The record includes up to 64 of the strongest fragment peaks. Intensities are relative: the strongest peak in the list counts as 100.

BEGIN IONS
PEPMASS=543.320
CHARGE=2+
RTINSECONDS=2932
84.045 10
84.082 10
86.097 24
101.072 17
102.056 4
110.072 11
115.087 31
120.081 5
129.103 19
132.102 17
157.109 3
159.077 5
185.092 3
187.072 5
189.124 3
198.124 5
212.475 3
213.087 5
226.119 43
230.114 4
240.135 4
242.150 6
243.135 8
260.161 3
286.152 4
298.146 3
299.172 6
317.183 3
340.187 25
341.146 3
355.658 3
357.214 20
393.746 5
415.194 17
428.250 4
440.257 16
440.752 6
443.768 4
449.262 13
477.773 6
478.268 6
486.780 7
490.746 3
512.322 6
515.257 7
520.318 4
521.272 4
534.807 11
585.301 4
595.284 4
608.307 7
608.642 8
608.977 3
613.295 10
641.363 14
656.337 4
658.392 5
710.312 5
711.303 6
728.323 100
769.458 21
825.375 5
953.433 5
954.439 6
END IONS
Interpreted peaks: y1 (132.10), y2 (189.12), y3 (317.18), b2 (286.15), b4 (512.32), b5 (641.36), b6 (769.46), b7^2 (449.26), b8^2 (477.77), y3-H2O (299.17), y4-NH3 (428.25), b7-H2O^2 (440.26), b7-NH3^2 (440.75), precursor-NH3^2 (534.81), imm E-H2O (84.05), imm K-NH3 (84.08), imm L/I (86.10), imm Q (101.07), imm E (102.06)
Proposed sequence: RELLEKQGI (high, 98%)
Monoisotopic mass: 1084.6241 Da
Stretches of unproven order: R1-E2

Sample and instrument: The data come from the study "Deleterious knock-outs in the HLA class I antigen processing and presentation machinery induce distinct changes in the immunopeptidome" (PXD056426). Organism(s): Homo sapiens. Recorded for this sample: strain: HAP1; material: cultured cells; extract: HLA class I immunopeptides (W6/32 immunoprecipitation). No enzymatic digestion preceded the measurement of these peptides. Instrument = Q Exactive HF; fragmentation = HCD.